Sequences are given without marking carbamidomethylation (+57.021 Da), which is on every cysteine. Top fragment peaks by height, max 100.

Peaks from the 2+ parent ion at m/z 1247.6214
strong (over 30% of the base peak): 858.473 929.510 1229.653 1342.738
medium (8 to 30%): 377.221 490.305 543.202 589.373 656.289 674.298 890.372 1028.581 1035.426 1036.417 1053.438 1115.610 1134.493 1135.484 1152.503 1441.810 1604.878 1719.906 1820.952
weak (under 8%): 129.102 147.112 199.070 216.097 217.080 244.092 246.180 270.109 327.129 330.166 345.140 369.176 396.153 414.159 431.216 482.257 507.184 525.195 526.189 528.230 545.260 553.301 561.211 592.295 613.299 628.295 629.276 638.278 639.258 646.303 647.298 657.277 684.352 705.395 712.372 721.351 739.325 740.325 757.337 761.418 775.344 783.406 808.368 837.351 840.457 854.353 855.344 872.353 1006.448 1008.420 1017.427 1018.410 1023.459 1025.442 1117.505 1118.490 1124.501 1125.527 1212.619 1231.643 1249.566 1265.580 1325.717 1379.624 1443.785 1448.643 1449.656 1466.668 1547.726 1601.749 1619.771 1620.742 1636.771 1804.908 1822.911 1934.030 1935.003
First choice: ENTSELTDYVLNSVAPGDVLMVK - 99%
Modified residues: none | Chemical formula: C108H176N26O39S | Calculated mass: 2493.2309 Da | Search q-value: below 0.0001 | Precursor neutral mass: 2493.228 Da | Order not fixed by the main ion series: E1-N2, S4-E5, G17-D18
Assignments: [(129.102, "y1-H2O"), (147.112, "y1"), (199.070, "int(SE-H2O)"), (216.097, "a2"), (217.080, "int(SE)"), (244.092, "b2"), (246.180, "y2"), (270.109, "int(PGD)"), (327.129, "b3-H2O"), (330.166, "int(SEL)"), (345.140, "b3"), (369.176, "int(PGDV)"), (377.221, "y3"), (414.159, "b4-H2O"), (431.216, "int(TSEL)"), (482.257, "int(PGDVL)"), (490.305, "y4"), (543.202, "b5-H2O"), (561.211, "b5"), (589.373, "y5"), (613.299, "int(PGDVLM)"), (646.303, "a6"), (656.289, "b6-H2O"), (657.277, "b6-NH3"), (674.298, "b6"), (757.337, "b7-H2O"), (761.418, "y7"), (775.344, "b7"), (840.457, "y8-H2O"), (858.473, "y8"), (872.353, "b8-H2O"), (890.372, "b8"), (929.510, "y9"), (1025.442, "a9"), (1028.581, "y10"), (1035.426, "b9-H2O"), (1036.417, "b9-NH3"), (1053.438, "b9"), (1115.610, "y11"), (1124.501, "a10"), (1134.493, "b10-H2O"), (1135.484, "b10-NH3"), (1152.503, "b10"), (1212.619, "y12-NH3"), (1229.653, "y12"), (1265.580, "b11"), (1325.717, "y13-NH3"), (1342.738, "y13"), (1379.624, "b12"), (1441.810, "y14"), (1448.643, "b13-H2O"), (1449.656, "b13-H2O iso1"), (1466.668, "b13"), (1547.726, "b14-H2O"), (1604.878, "y15"), (1636.771, "b15"), (1719.906, "y16"), (1820.952, "y17"), (1934.030, "y18")]

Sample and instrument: Peptides were generated by digestion with trypsin. Run on Orbitrap Exploris 480, fragmented with HCD.